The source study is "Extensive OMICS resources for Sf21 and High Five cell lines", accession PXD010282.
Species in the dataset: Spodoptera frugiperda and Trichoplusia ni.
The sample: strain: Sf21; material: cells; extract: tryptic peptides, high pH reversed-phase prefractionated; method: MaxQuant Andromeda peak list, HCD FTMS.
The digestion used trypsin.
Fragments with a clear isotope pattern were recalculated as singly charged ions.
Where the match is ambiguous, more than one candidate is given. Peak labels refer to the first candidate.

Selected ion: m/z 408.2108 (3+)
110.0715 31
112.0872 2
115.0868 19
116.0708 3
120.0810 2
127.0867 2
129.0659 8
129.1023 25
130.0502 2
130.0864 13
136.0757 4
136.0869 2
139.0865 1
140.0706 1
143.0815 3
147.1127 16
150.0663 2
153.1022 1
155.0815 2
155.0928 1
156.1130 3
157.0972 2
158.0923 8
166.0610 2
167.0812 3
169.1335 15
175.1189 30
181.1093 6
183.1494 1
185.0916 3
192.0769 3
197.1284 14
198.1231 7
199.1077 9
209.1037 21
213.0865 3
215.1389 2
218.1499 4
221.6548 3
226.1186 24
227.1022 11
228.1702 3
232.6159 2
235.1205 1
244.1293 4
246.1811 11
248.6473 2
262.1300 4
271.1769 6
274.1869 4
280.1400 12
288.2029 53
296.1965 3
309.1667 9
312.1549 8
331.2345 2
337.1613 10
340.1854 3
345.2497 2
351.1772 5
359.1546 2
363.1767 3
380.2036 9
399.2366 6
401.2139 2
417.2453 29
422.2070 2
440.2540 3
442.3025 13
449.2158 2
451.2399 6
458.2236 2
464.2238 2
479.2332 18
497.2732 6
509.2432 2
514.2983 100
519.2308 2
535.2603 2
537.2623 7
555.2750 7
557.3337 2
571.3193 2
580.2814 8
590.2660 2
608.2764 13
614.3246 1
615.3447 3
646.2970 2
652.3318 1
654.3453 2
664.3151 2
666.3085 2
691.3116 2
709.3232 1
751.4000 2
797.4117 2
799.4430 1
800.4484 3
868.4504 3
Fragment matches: y1 at 175.1189, y2 at 288.2029, y3 at 417.2453, y4 at 514.2983, y5 at 615.3447, b2 at 129.0659, b4 at 337.1613, b6 at 479.2332, b7 at 608.2764, b8 at 709.3232, y1-NH3 at 158.0923, y2-NH3 at 271.1769, y3-H2O at 399.2366, y4-NH3 at 497.2732, y4-H2O++ at 248.6473, y7-H2O at 797.4117, y8-H2O at 868.4504, b7-H2O at 590.2660, b8-H2O at 691.3116, a4 at 309.1667, a6 at 451.2399, a7 at 580.2814, internal AA-CO at 115.0868, internal AA at 143.0815, internal AH-CO at 181.1093, internal TP at 199.1077, internal AH at 209.1037, internal PE at 227.1022, internal AAH at 280.1400, internal PEL at 340.1854, internal AAHA at 351.1772, Imm-H at 110.0715, Imm-R-NH3 at 112.0872
Hits:
- GAAHAAETPELR | 99%
Molecular formula: C51H83N17O18
Calculated monoisotopic mass: 1221.6102 Da
Precursor mass error: +0.3 ppm
Matched intensity: 61%
Backbone bonds with an ion: 8 of 11
Neutral mass: 1221.611 Da
Residues whose order the peaks leave open: G1-A2, A3-H4